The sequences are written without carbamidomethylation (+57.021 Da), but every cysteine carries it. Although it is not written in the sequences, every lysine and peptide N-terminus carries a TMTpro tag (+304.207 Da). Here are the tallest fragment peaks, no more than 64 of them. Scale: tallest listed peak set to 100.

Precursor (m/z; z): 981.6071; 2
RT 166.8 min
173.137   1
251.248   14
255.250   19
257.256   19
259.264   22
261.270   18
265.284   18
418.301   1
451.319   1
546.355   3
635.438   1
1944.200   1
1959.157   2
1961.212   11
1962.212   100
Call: IQPLSLEELLAK
Reliability: 0.90
Modified residues: only the fixed ones; Molecular formula: C78[13C]14H158N16[15N]4O25; Calculated mass: 1961.2058 Da; Matched intensity: 46%; Source protein: Probable ATP-dependent RNA helicase DDX23 (Ddx23, G3I6K0); Protein positions: 138-149; Measured neutral mass: 1961.200 Da; Residues the ladder does not order: P3-L9, L10-A11
Fragment annotation: 418.301: b1, 451.319: y1, 546.355: b2, 635.438: y3, 1962.212: parent

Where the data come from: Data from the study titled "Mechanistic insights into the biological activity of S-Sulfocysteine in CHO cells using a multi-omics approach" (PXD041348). The sample comes from Cricetulus griseus. Sample details: run type: fraction series; strain: CHO-K1 GS; material: cells; extract: tryptic peptides, high pH reversed-phase fraction; fraction: fraction 4. enzyme=trypsin. Acquisition was done on timsTOF Pro.